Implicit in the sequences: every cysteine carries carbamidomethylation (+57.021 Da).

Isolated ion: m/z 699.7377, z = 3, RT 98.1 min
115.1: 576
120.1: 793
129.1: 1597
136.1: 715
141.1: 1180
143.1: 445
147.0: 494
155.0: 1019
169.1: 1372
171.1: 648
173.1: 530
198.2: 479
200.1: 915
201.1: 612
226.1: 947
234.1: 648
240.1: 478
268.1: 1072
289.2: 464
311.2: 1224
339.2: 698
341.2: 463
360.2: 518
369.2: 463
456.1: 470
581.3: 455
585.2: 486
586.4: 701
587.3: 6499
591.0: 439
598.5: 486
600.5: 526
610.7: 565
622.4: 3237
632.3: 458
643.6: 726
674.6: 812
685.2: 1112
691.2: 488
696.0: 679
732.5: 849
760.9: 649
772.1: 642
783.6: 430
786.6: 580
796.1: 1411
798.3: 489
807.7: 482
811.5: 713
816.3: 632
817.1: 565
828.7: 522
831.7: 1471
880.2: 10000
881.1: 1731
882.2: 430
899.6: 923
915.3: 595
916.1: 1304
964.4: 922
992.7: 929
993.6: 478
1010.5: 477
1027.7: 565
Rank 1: LGPAPAAESYLKAELILAAAK, probability 99%
Elemental formula: C97H161N23O28
Theoretical neutral mass: 2096.1881 Da
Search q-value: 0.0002
Order taken from the database: A7-E8, S9-L11, E14-L15
Peak assignments: 147.0 (y1), 289.2 (y3), 360.2 (y4), 586.4 (y6), 828.7 (y8), 899.6 (y9), 1027.7 (y10), 696.0 (y13++), 796.1 (y15++), 831.7 (y16++), 880.2 (y17++), 587.3 (y17+++), 964.4 (y19++), 992.7 (y20++), 171.1 (b2), 268.1 (b3), 339.2 (b4), 129.1 (y1-H2O), 200.1 (y2-H2O), 811.5 (y8-NH3), 143.1 (a2), 240.1 (a3), 311.2 (a4), 136.1 (immonium Y)

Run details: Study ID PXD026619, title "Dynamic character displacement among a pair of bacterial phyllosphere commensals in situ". Organisms in this study: Rhizobium sp. Leaf68 and Sphingomonas sp. Leaf257. Enzymatic digestion was performed using trypsin. Run on Orbitrap Fusion, fragmented with HCD. Fragment m/z values are accurate only to about 0.5.